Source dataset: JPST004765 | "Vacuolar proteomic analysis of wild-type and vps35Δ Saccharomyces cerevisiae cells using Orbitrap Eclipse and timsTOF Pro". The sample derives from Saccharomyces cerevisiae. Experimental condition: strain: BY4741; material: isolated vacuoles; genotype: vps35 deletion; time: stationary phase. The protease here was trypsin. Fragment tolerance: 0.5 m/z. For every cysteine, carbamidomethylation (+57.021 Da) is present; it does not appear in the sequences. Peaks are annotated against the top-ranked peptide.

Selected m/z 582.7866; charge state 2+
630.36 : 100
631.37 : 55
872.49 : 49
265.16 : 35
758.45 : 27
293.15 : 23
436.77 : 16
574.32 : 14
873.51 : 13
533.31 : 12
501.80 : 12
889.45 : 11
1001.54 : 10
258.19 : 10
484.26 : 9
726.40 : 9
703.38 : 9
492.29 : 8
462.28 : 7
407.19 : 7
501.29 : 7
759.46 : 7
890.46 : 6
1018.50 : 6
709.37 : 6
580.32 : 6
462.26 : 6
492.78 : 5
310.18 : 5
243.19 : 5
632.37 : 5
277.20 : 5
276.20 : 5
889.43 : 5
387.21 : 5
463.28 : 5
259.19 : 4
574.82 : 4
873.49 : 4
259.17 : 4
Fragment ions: 276.20 y2 +EK, 462.28 y3 +W, 533.31 y4 +A, 630.36 y5 +P, 758.45 y6 +K, 872.49 y7 +N, 436.77 y7++, 1001.54 y8 +E, 293.15 b2 +YE, 407.19 b3 +N, 632.37 b5 +KP, 703.38 b6 +A, 889.45 b7 +W, 1018.50 b8 +E, 492.29 y8-H2O++, 265.16 a2, 258.19 y2-H2O or y4-H2O++, 759.46 y6 isotope, 873.49 y7 isotope, 890.46 b7 isotope
First choice: YENKPAWEK 0.99
Modified residues: none
Chemical formula: C54H77N13O16
Theoretical neutral mass: 1163.5611 Da
Matched intensity: 66%
Bonds covered: 8 of 8
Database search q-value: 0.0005
From protein: Endopolyphosphatase (PPN1, Q04119)
Location: 652-660
Observed mass: 1163.559 Da
Order taken from the database: none